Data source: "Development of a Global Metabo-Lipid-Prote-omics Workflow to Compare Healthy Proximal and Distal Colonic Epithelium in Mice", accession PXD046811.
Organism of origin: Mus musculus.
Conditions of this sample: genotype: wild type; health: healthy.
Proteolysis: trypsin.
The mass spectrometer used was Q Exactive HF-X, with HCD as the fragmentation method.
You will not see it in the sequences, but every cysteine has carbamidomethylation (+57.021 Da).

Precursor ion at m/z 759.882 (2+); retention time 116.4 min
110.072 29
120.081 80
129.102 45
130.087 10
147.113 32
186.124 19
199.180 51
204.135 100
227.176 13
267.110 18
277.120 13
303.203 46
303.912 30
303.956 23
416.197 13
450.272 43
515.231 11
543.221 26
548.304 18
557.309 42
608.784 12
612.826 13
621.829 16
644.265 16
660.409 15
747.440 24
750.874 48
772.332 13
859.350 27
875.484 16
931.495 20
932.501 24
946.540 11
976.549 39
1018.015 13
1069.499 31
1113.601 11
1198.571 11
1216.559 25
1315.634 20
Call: FEEHTQSPIFVGK
Estimated confidence: uncertain, 50%
Runners-up: FEEHTQSPLFVGK - uncertain, 50%
Mass alone cannot separate the I and L versions.
Measured neutral mass: 1517.749 Da
Marked peaks (top candidate):
y1 147.113
y2 204.135
y3 303.203
y4 450.272
y6 660.409
y7 747.440
y9 976.549
y10 1113.601
y10^2 557.309
y11^2 621.829
b2 277.120
b4 543.221
b5 644.265
b6 772.332
b7 859.350
b9 1069.499
b10 1216.559
b10^2 608.784
b11 1315.634
y1-H2O 129.102
y1-NH3 130.087
y2-H2O 186.124
y10-H2O^2 548.304
y11-H2O^2 612.826
precursor-H2O^2 750.874
internal-EH 267.110
Imm-H 110.072
Imm-F 120.081